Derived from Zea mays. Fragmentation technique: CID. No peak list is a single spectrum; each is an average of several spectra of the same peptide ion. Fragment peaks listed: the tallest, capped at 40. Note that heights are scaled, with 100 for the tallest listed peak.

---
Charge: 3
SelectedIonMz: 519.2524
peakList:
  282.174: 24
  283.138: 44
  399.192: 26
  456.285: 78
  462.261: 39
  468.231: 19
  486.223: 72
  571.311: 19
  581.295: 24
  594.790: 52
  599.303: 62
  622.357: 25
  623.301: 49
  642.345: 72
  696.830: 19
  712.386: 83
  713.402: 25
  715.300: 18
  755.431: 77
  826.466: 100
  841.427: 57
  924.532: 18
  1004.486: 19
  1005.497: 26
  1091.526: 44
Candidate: YFGPSYELLSHDK
Match confidence: firm
Modifications: none | Calculated mass: 1554.7355 Da | Residues whose order the peaks leave open: H11-K13
Explained peaks:
| m/z | ion |
|---|---|
| 712.386 | y6 |
| 486.223 | y4 |
| 599.303 | y5 |
| 841.427 | y7 |
| 594.790 | y10++ |
| 623.301 | y11++ |
| 1091.526 | y9 |
| 283.138 | a2 |
| 399.192 | y3 |
| 713.402 | y6 M+1 |
| 581.295 | y5-H2O |
| 1004.486 | y8 |
| 696.830 | y12++ |
| 715.300 | b6 |